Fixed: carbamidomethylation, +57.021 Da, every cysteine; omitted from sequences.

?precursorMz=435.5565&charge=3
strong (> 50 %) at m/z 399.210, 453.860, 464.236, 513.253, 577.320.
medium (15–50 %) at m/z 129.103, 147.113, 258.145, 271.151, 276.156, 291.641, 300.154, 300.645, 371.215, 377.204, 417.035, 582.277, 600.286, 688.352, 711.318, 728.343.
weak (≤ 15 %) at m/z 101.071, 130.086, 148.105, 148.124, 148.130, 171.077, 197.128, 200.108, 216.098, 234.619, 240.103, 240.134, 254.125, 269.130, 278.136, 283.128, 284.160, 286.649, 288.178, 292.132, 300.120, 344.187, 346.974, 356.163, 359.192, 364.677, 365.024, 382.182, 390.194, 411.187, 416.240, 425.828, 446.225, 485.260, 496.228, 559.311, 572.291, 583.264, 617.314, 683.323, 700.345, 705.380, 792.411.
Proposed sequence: RNQNSQISTEK
How sure: 99%
Formula: C51H89N19O21; Calculated monoisotopic mass: 1303.6480 Da; Intensity explained: 75%; Protein's organism: Homo sapiens; Neutral mass: 1303.648 Da; Order taken from the database: R1-N2
Fragment matches:
* 101.071 = Imm-Q
* 129.103 = y1-H2O
* 130.086 = y1-NH3
* 147.113 = y1
* 200.108 = b3^2+
* 216.098 = SQ internal
* 254.125 = b2-NH3
* 258.145 = y2-H2O
* 271.151 = b2
* 276.156 = y2
* 291.641 = b5-H2O^2+
* 292.132 = b5-NH3^2+
* 300.645 = b5^2+
* 344.187 = y6-H2O^2+
* 356.163 = b6-NH3^2+
* 359.192 = y3-H2O
* 364.677 = b6^2+
* 371.215 = a3
* 377.204 = y3
* 382.182 = b3-NH3
* 399.210 = b3
* 446.225 = y4-H2O
* 464.236 = y4
* 485.260 = a4
* 496.228 = b4-NH3
* 513.253 = b4
* 559.311 = y5-H2O
* 572.291 = a5
* 577.320 = y5
* 582.277 = b5-H2O
* 583.264 = b5-NH3
* 600.286 = b5
* 688.352 = y6-NH3
* 700.345 = a6
* 705.380 = y6
* 711.318 = b6-NH3
* 728.343 = b6
* 792.411 = y7

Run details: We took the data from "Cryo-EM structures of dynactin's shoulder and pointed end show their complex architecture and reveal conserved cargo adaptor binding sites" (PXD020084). The sample derives from Homo sapiens. Sample details: run type: fraction series; material: purified dynactin complex from brain; treatment: BS3 crosslinking; dose: 1.5 mM BS3; time: 2 hours crosslinking at 4 °C; extract: strong cation exchange crosslink enrichment; fraction: SCX fractions 20-21. The protease used was trypsin. Spectra from Orbitrap Fusion Lumos.